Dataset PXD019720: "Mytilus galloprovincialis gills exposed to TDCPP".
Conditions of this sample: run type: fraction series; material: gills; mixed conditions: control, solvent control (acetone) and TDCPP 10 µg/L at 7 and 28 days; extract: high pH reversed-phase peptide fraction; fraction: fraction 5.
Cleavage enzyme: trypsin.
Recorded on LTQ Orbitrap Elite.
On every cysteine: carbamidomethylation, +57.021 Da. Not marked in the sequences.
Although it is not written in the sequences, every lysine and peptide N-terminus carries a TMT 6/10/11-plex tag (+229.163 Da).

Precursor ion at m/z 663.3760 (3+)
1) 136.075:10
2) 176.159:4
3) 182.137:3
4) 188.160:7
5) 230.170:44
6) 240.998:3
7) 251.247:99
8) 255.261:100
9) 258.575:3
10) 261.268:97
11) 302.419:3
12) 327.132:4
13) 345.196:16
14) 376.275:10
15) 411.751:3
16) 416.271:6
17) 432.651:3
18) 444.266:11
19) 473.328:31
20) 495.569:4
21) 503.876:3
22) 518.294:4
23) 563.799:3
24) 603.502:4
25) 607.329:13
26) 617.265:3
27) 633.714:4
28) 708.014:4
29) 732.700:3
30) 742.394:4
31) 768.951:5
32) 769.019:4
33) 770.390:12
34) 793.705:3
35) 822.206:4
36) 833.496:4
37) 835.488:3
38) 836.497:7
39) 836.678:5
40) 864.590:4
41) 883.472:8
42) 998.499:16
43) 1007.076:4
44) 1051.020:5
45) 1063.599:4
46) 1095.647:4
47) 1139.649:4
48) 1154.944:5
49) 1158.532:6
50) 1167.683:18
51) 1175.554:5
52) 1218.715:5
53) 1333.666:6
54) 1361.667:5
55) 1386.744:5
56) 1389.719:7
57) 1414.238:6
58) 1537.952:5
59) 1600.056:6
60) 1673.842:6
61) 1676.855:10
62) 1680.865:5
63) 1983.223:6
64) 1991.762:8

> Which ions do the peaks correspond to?
136.075: imm(Y), 230.170: intact tag, 345.196: b1, 376.275: y1, 416.271: a2, 444.266: b2, 473.328: y2, 607.329: b3, 742.394: a4, 770.390: b4, 883.472: b5, 998.499: b6, 1158.532: b7, 1218.715: y6

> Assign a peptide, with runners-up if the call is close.
DVYYIDCKPK - secure

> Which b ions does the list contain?
b1, b2, b3, b4, b5, b6 and b7.

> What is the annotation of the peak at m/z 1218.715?
m/z 1218.715, ion y6, the last 6 residues (IDCKPK), charge 1+.

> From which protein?
WW domain-containing oxidoreductase (MGAL_10B022414, A0A8B6EIP0), residues 283 to 292.

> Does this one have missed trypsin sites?
None.